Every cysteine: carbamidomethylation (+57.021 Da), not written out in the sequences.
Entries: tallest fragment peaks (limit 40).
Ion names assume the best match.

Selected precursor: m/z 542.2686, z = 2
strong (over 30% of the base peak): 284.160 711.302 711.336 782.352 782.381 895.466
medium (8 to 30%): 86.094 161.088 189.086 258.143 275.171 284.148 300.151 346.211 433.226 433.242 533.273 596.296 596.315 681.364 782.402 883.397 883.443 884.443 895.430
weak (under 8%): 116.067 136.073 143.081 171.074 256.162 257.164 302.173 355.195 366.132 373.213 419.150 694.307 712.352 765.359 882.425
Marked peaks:
275.171  y2 +QK
346.211  y3 +A
433.242  y4 +S
596.296  y5 +Y
711.336  y6 +D
782.381  y7 +A
895.466  y8 +L
189.086  b2 +ST
302.173  b3 +L
373.213  b4 +A
257.164  y2-H2O
258.143  y2-NH3
694.307  y6-NH3
765.359  y7-NH3
171.074  b2-H2O
284.160  b3-H2O
355.195  b4-H2O
533.273  prec-H2O++
366.132  int DYS
86.094  immonium L/I
136.073  immonium Y
Proposed peptide: STLADYSAQK
Match confidence: 99%
Molecular formula: C46H74N12O18
Calculated mass: 1082.5244 Da
Precursor mass error: -1.6 ppm
Cleavages seen: 7 of 9
Observed mass: 1082.523 Da
Residues whose order the peaks leave open: S1-T2, Q9-K10

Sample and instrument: Origin (species): Homo sapiens. Tryptic peptides from 4 µg cell lysate, injected onto 2 m monolithic silica C18 capillary column (100 µm i.d.), 8 h gradient at 500 nL/min, TripleTOF 5600. Digestion was done with trypsin. The instrument was TripleTOF 5600.